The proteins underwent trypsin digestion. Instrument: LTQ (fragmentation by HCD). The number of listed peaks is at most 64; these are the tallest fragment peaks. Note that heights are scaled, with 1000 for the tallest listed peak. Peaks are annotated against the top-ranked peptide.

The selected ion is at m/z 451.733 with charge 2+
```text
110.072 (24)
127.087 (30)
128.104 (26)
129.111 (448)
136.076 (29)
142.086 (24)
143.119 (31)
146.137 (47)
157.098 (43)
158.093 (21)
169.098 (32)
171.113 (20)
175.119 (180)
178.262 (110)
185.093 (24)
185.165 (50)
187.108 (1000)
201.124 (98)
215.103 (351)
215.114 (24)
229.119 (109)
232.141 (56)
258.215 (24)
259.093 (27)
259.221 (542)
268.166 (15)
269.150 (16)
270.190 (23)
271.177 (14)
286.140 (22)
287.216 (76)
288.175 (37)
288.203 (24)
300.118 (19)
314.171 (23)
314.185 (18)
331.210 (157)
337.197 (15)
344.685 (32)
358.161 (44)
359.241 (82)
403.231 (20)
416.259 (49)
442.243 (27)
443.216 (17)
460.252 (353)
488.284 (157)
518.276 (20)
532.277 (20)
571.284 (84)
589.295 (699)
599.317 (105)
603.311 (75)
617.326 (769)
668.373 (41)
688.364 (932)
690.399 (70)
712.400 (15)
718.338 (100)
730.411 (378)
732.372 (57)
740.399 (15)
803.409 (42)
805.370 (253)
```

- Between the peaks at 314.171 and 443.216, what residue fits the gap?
  gap=129.045; residue=glutamate (E); residue mass=129.043

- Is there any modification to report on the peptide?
  None to report.

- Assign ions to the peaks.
  157.098 (int. VG) | 158.093 (y1-NH3) | 175.119 (y1) | 187.108 (a2) | 201.124 (int. VE-CO) | 215.103 (b2) | 215.114 (y2-NH3) | 229.119 (int. VE) | 232.141 (y2) | 259.093 (int. EE) | 286.140 (int. EVG) | 314.171 (b3) | 314.185 (y3-NH3) | 331.210 (y3) | 344.685 (y6^2) | 358.161 (int. VEE) | 442.243 (y4-H2O) | 443.216 (b4) | 460.252 (y4) | 571.284 (y5-H2O) | 589.295 (y5) | 688.364 (y6)

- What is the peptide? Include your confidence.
  DVVEEVGR, probability 99%

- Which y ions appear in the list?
  y1, y2, y3, y4, y5 and y6.